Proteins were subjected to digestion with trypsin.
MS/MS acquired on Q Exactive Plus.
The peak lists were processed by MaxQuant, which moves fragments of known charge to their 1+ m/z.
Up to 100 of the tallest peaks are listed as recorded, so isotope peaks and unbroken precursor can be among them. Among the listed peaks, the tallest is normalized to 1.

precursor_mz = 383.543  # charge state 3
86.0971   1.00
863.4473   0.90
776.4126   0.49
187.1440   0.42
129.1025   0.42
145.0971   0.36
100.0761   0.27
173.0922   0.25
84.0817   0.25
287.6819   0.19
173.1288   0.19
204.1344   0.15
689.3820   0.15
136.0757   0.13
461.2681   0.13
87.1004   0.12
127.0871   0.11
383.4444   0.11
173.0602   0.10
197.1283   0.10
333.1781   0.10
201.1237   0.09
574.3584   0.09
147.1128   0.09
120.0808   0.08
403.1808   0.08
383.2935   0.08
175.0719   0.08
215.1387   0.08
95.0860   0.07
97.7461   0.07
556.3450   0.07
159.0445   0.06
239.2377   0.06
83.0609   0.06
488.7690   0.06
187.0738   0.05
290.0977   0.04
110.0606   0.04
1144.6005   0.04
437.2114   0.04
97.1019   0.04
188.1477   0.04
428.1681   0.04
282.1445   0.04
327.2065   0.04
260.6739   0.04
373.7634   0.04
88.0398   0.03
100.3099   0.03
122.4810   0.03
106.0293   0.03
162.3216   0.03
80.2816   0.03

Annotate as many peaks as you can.
147.1128 is y1 +K; 204.1344 is y2 +G; 333.1781 is y3 +E; 461.2681 is y4 +K; 574.3584 is y5 +I; 287.6819 is y5(2+); 689.3820 is y6 +D; 776.4126 is y7 +S; 863.4473 is y8 +S; 488.7690 is y9(2+) +L; 173.0922 is b2 +AT; 129.1025 is y1-18; 556.3450 is y5-18; 145.0971 is a2; 173.1288 is internal LS-28; 175.0719 is internal SS; 187.1440 is internal TL-28; 197.1283 is internal TL-18; 201.1237 is internal LS; 215.1387 is internal TL; 290.0977 is internal SSD; 403.1808 is internal LSSD; 84.0817 is imm. K-17; 86.0971 is imm. L/I; 88.0398 is imm. D; 87.1004 is imm. L/I M+1; 188.1477 is internal TL-28 M+1

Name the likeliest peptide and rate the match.
ATLSSDIKEGK
Estimated probability: 0.99

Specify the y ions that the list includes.
y1, y2, y3, y4, y5, y6, y7, y8 and y9.

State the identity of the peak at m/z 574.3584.
The peak at m/z 574.3584 comes from y5, that is, the last 5 residues (IKEGK), charge 1+.